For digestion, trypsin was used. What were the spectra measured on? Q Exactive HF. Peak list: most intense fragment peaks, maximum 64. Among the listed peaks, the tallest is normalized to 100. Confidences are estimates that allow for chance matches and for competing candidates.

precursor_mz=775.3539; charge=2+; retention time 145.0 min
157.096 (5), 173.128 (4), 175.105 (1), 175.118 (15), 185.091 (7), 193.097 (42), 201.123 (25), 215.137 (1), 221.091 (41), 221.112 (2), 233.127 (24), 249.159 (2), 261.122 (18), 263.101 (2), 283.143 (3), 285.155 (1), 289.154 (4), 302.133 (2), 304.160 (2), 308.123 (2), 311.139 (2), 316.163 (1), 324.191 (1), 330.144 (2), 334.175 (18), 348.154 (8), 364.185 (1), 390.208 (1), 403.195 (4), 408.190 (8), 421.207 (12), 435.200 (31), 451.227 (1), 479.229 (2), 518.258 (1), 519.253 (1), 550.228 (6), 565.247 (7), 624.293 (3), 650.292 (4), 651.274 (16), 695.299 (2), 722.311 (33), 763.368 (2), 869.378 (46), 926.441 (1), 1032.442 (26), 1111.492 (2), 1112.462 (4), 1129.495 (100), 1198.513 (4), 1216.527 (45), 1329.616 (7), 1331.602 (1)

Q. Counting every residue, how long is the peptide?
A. Length: 13 residues.

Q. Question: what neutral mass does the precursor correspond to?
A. Using (m/z − 1.00728) × 2, the mass is 1548.693 Da.

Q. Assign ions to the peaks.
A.
175.12	y(1) +R
304.16	y(2) +E
435.20	y(3) +M
550.23	y(4) +D
651.27	y(5) +T
722.31	y(6) +A
869.38	y(7) +F
1032.44	y(8) +Y
1129.50	y(9) +P
565.25	y(9)++
1216.53	y(10) +S
1329.62	y(11) +I
221.09	b(2) +GY
334.18	b(3) +I
421.21	b(4) +S
518.26	b(5) +P
1111.49	y(9)-H2O
1112.46	y(9)-NH3
1198.51	y(10)-H2O
316.16	b(3)-H2O
403.20	b(4)-H2O
193.10	a(2)
157.10	int. SP-CO
173.13	int. IS-CO
185.09	int. SP
201.12	int. IS
233.13	int. PY-CO
261.12	int. PY
283.14	int. YF-CO
311.14	int. YF
330.14	int. SPY-H2O
348.15	int. SPY
364.19	int. YIS
408.19	int. PYF
479.23	int. PYFA
695.30	int. PYFATD

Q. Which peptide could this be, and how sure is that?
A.
* GYISPYFATDMER | 99%